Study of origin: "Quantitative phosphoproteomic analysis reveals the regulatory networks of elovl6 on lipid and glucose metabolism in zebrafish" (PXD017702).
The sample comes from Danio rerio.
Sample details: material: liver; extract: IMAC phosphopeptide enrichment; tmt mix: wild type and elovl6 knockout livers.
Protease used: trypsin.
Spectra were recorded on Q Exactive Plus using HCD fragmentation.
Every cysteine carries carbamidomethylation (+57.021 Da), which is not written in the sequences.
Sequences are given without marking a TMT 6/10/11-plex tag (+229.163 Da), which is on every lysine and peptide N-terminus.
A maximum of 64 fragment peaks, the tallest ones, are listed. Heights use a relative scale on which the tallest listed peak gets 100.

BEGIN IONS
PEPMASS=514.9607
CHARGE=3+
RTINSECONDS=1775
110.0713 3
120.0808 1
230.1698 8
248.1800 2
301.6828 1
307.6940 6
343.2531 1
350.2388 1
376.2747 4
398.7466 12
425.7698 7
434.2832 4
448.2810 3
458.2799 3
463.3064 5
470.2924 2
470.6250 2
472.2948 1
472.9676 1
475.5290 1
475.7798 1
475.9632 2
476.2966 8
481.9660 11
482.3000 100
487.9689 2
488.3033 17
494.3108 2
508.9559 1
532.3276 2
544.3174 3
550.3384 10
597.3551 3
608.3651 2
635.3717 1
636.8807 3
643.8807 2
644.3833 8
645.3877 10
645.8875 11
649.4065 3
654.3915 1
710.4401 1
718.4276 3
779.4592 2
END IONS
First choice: IDRLS(ph)VSSK
ID confidence: 99%
Error: +1.2 ppm
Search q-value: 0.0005
Protein: Na(+)/H(+) exchange regulatory cofactor NHE-RF (nherf1a, Q7ZVX1)
Assigned peaks: 230.17 (tag ion), 307.69 (b3++), 343.25 (b1), 376.27 (y1), 398.75 (b5-H3PO4++), 448.28 (b6-H3PO4++), 458.28 (b2), 463.31 (y2), 482.30 (p-H3PO4+++), 494.31 (y7-H3PO4++), 508.96 (p-H2O+++), 532.33 (y3-H2O), 550.34 (y3), 597.36 (b3-NH3), 649.41 (y4), 710.44 (b4-NH3), 718.43 (y5-H3PO4)